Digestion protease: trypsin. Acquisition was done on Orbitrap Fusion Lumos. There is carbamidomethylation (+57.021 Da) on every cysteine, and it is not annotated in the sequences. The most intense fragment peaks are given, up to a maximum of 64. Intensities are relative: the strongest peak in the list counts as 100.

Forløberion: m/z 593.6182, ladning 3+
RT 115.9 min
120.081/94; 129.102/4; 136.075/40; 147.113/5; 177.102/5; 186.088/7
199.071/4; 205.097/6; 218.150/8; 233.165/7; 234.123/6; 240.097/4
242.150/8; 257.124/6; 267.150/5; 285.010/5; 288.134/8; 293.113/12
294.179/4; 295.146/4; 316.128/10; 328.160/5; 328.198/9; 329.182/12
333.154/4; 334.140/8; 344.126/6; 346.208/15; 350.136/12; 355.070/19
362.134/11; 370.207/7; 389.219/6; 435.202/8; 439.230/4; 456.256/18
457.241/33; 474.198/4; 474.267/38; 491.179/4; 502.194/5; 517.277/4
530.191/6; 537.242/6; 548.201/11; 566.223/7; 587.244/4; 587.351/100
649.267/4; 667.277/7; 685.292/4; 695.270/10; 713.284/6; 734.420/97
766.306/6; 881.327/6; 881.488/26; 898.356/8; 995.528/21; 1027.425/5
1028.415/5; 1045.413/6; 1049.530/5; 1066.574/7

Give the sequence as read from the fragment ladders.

The precursor at m/z 593.6182, charge 3+, has a neutral mass of 1777.833 Da.

y series, C-terminal residue first, counted from water plus a proton (19.018):
y1 147.113: +128.095 = K
y2 218.150: +71.037 = A
y3 346.208: +128.058 = Q
y4 474.267: +128.059 = Q
y5 587.351: +113.084 = L/I
y6 734.420: +147.069 = F
y7 881.488: +147.068 = F
y8 995.528: +114.040 = N
y9 1066.574: +71.046 = A
From the final y ion to the whole peptide (MH+): 712.27 = residues left unassigned

The b ions, taken from the N-terminus, build up from a proton (1.007):
b 713.284: +712.277 = residues left unassigned
b 898.356: +185.072 = possibly A + N, or G + Q (order not shown)

So far the sequence reads [712.277]ANFFLQQAK, with masses in place of the unread parts. Read L as L or I.

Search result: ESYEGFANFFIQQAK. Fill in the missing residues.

712.277: ESYEGF, 712.270 by calculation
Peptide mass: 1777.831 Da (calculated).

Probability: 99%
Matched peaks: 120.081 imm. F, 129.102 y1-H2O, 136.075 imm. Y, 147.113 y1, 177.102 int(GF-CO), 186.088 int(AN), 199.071 b2-H2O, 205.097 int(GF), 218.150 y2, 242.150 int(IQ), 257.124 int(QQ), 267.150 int(FF-CO), 293.113 int(YE), 294.179 y5++, 295.146 int(FF), 316.128 int(EGF-H2O), 328.160 int(QQA), 328.198 y3-H2O, 329.182 y3-NH3, 333.154 int(FAN), 334.140 int(EGF), 346.208 y3, 350.136 int(YEG), 362.134 b3-H2O, 370.207 int(IQQ), 389.219 int(FIQ), 456.256 y4-H2O, 457.241 y4-NH3, 474.267 y4, 491.179 b4-H2O, 517.277 int(FIQQ), 548.201 b5-H2O, 587.351 y5, 695.270 b6-H2O, 713.284 b6, 734.420 y6, 766.306 b7-H2O, 881.327 b8-NH3, 881.488 y7, 898.356 b8, 995.528 y8, 1066.574 y9